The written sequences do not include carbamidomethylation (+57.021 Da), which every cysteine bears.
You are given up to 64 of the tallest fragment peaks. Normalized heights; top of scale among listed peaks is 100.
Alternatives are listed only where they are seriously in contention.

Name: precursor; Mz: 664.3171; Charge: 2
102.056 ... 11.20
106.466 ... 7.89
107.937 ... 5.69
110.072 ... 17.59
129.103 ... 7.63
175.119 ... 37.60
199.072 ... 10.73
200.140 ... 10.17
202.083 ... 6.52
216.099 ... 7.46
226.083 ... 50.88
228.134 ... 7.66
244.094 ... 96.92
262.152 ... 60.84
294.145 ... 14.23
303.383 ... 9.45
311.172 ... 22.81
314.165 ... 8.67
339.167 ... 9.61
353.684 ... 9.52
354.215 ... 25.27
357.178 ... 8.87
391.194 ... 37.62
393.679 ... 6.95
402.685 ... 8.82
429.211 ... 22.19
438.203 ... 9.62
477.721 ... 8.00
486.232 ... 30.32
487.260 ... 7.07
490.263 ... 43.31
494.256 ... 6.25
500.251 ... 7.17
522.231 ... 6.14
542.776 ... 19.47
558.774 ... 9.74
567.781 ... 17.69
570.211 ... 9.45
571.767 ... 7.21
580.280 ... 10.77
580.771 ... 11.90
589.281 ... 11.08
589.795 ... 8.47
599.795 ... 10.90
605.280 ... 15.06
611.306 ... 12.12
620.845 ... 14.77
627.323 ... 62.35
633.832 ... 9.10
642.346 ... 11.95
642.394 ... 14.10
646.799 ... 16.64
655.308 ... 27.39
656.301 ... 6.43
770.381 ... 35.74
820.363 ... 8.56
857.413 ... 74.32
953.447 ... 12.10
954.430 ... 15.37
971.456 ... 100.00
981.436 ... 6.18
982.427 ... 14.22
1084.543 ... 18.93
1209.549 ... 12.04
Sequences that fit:
* ENINSE(me)HVESR: strong
Monoisotopic mass: 1326.6164 Da
Error: +2.4 ppm
Cleavages seen: 10 of 10
Stretches of unproven order: none
Peak annotations: 102.056 (a(1)), 110.072 (H immonium), 175.119 (y(1)), 200.140 (int. NI-CO), 202.083 (int. NS), 216.099 (a(2)), 226.083 (b(2)-H2O), 228.134 (int. NI), 244.094 (b(2)), 262.152 (y(2)), 314.165 (y(5)^2+), 339.167 (b(3)-H2O), 357.178 (b(3)), 391.194 (y(3)), 429.211 (y(7)^2+), 477.721 (y(8)-NH3^2+), 486.232 (y(8)^2+), 490.263 (y(4)), 542.776 (y(9)^2+), 599.795 (y(10)^2+), 627.323 (y(5)), 655.308 (p-H2O^2+), 770.381 (y(6)), 820.363 (b(7)-H2O), 857.413 (y(7)), 953.447 (y(8)-H2O), 954.430 (y(8)-NH3), 971.456 (y(8)), 1084.543 (y(9))

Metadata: The material is from Methanococcus maripaludis. Sample conditions: strain: JJ (DSM 2067); genome: CP026606; material: cells; medium: McSe medium. The peptides come from proteins digested with trypsin. The instrument was Q Exactive, and the fragmentation method was HCD.